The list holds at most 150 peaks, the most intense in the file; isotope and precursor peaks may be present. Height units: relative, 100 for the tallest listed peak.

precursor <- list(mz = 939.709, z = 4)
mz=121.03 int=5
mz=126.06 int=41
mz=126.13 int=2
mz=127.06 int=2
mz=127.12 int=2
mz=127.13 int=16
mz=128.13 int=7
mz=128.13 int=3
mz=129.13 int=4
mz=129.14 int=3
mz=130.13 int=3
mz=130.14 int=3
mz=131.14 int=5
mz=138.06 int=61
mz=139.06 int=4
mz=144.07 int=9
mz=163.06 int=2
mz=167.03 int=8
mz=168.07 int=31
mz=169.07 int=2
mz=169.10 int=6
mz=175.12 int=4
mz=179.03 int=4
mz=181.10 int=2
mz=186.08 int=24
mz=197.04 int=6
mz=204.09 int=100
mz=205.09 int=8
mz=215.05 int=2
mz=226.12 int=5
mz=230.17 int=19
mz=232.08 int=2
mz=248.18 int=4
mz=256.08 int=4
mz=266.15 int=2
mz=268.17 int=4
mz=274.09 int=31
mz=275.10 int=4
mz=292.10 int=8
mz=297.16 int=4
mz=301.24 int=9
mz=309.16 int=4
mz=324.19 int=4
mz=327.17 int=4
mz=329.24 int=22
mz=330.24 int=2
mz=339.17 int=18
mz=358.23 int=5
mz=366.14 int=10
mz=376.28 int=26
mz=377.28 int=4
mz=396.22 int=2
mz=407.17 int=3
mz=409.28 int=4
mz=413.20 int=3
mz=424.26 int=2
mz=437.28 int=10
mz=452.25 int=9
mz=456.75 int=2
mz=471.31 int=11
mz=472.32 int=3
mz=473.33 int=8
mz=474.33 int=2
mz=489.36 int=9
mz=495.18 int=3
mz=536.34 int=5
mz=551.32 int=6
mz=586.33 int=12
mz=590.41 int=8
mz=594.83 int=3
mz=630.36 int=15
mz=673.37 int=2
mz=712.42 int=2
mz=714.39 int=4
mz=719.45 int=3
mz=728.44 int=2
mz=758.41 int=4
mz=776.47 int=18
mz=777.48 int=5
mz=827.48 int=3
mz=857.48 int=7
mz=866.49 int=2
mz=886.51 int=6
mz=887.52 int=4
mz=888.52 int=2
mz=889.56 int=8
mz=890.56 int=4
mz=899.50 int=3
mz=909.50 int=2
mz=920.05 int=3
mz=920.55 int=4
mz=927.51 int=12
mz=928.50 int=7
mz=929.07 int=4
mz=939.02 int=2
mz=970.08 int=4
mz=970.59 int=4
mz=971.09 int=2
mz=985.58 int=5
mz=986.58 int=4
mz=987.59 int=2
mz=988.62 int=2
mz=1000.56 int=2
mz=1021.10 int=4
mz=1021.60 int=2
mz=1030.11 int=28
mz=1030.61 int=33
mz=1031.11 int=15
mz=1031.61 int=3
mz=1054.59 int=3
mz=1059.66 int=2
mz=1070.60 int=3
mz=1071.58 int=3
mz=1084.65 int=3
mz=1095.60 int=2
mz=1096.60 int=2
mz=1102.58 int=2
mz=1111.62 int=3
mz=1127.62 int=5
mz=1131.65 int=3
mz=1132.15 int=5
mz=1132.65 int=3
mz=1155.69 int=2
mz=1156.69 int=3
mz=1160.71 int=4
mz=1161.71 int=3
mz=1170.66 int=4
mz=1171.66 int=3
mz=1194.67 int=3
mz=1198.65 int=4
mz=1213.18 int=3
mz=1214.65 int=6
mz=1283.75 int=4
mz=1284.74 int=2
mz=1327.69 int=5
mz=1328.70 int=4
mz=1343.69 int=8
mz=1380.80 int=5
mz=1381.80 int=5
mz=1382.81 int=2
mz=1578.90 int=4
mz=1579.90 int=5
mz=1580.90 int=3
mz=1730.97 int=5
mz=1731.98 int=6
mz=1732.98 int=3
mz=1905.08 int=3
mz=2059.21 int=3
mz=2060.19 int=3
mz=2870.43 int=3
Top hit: (+229.16)-VPGN(+1897.68)VTAVLGETLK(+229.16) via the M+2 peak
P(correct): 90%
Competing matches: none close
Modified residues: a TMT 6/10/11-plex tag on the N-terminus, an N-glycan of composition HexNAc4Hex4Fuc1NeuAc1 on N4 and a TMT 6/10/11-plex tag on K14 | Theoretical neutral mass: 3752.8006 Da | Intensity explained: 55% | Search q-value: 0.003 | Taxon: Homo sapiens | Measured neutral mass: 3754.807 Da (M+2 peak) | Order not fixed by the main ion series: P2-V5
Peak labels:
m/z 204.09: oxonium HexNAc
m/z 138.06: oxonium HexNAc fragment
m/z 1030.61: Y1^2+ iso1
m/z 274.09: oxonium NeuAc-H2O
m/z 168.07: oxonium HexNAc-2H2O
m/z 1030.11: Y1^2+
m/z 376.28: y1
m/z 186.08: oxonium HexNAc-H2O
m/z 329.24: b1
m/z 230.17: tag ion
m/z 776.47: y5
m/z 127.13: reporter ion
m/z 1031.11: Y1^2+ iso2
m/z 366.14: oxonium HexHexNAc
m/z 144.07: oxonium HexNAc fragment
m/z 489.36: y2
m/z 301.24: a1
m/z 205.09: oxonium HexNAc iso1
m/z 889.56: y6
m/z 292.10: oxonium NeuAc
m/z 590.41: y3
m/z 128.13: reporter ion
m/z 777.48: y5 iso1
m/z 131.14: reporter ion
m/z 1132.15: Y2^2+ iso1
m/z 139.06: oxonium HexNAc fragment iso1
m/z 1160.71: y9
m/z 890.56: y6 iso1
m/z 377.28: y1 iso1
m/z 129.13: reporter ion
m/z 275.10: oxonium NeuAc-H2O iso1
m/z 1131.65: Y2^2+
m/z 2059.21: Y1
m/z 1031.61: Y1^2+ iso3
m/z 128.13: reporter ion
m/z 129.14: reporter ion
m/z 1132.65: Y2^2+ iso2
m/z 1161.71: y9 iso1
m/z 719.45: y4
m/z 130.13: reporter ion
m/z 130.14: reporter ion
m/z 330.24: b1 iso1
m/z 169.07: oxonium HexNAc-2H2O iso1
m/z 126.13: reporter ion
m/z 127.12: reporter ion
m/z 1059.66: y8
m/z 988.62: y7

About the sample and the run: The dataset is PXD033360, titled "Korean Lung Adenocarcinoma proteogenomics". Species: Homo sapiens. Conditions of this sample: material: lung tissue; clinical group: never-smoker lung adenocarcinoma without EGFR or ALK alteration; extract: tryptic peptides, high-pH reversed-phase fraction, global proteome; fraction: 2. The sample was digested using trypsin. For these measurements the instrument was Q Exactive and fragmentation was done by HCD.